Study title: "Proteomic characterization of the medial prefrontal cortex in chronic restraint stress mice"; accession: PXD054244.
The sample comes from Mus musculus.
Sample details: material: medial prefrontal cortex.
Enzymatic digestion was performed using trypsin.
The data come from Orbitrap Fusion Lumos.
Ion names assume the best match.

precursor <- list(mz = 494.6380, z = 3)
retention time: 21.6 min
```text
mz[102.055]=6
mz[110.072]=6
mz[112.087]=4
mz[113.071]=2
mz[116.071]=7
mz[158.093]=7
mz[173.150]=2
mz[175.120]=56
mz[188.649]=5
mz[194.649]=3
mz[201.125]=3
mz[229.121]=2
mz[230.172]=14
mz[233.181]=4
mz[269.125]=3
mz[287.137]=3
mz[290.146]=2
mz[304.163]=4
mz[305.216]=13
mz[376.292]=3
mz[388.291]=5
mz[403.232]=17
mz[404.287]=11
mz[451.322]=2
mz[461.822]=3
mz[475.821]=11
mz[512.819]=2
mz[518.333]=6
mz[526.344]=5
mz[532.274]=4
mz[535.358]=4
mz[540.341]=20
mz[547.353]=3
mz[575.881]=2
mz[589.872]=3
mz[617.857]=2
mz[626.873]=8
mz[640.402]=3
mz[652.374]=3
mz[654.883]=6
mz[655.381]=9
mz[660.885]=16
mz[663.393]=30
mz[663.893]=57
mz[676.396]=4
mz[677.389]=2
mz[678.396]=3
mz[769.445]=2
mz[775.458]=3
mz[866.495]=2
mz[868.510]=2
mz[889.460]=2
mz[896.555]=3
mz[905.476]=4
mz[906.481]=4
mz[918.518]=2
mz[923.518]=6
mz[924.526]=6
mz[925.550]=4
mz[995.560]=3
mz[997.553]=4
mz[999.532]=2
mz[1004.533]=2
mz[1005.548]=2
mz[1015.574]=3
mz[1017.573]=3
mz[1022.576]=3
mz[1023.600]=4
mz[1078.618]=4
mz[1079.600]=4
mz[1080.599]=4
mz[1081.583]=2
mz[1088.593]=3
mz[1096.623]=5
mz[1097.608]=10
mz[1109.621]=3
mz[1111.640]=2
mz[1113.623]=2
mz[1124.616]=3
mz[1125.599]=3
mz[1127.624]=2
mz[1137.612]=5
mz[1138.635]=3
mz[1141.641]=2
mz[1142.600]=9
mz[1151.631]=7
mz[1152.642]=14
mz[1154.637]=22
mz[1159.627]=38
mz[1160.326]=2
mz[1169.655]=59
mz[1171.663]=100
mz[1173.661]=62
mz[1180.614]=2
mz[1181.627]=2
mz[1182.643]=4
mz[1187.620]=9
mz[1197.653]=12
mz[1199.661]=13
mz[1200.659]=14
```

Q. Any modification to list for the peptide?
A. Yes. The peptide carries the following: a TMTpro tag on the N-terminus and a TMTpro tag on K3.

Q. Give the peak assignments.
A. 102.06 = immonium E; 112.09 = immonium R-NH3; 158.09 = y(1)-NH3; 175.12 = y(1); 287.14 = y(2)-NH3; 304.16 = y(2); 305.22 = intact tag; 376.29 = a(1); 403.23 = y(3); 404.29 = b(1); 475.82 = b(3)++; 518.33 = b(2); 532.27 = y(4); 540.34 = b(4)++; 589.87 = b(5)++; 1078.62 = y(6)

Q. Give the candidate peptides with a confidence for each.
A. (+304.21)-VNK(+304.21)EVER [confident, 99%]

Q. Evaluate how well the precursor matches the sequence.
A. A theoretical m/z of 494.6359 puts the error at +4.2 ppm.

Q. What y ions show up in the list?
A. y1, y2, y3, y4 and y6.

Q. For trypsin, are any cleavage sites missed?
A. Count: 1. Location: after K3.